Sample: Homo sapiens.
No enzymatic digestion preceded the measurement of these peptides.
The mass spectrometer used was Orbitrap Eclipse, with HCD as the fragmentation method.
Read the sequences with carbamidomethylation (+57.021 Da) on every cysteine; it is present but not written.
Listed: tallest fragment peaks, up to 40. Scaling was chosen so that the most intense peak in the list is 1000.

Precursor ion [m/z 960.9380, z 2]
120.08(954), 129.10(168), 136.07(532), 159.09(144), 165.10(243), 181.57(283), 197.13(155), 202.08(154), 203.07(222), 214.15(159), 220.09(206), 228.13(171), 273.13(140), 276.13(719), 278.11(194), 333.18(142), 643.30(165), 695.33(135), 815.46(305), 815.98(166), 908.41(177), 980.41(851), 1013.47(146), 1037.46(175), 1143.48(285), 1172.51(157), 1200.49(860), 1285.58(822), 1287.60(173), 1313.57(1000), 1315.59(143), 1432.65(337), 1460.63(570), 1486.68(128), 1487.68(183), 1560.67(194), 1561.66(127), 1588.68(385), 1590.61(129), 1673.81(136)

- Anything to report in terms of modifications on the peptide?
  None.

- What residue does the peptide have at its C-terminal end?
  Serine (S).

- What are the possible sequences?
  1. YNAGDRSTDYGIFQINS (prob. 99%)

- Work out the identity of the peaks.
  220.09 (y2), 333.18 (y3), 278.11 (b2), 980.41 (b9), 1143.48 (b10), 1200.49 (b11), 1313.57 (b12), 1460.63 (b13), 1588.68 (b14), 908.41 (b16 2+), 202.08 (y2-H2O), 203.07 (y2-NH3), 1285.58 (a12), 228.13 (internal IN), 276.13 (internal FQ), 120.08 (immonium F), 136.07 (immonium Y)

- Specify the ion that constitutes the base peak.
  Peak at m/z 1313.57, assigned b12: the first 12 residues (YNAGDRSTDYGI), charge 1+.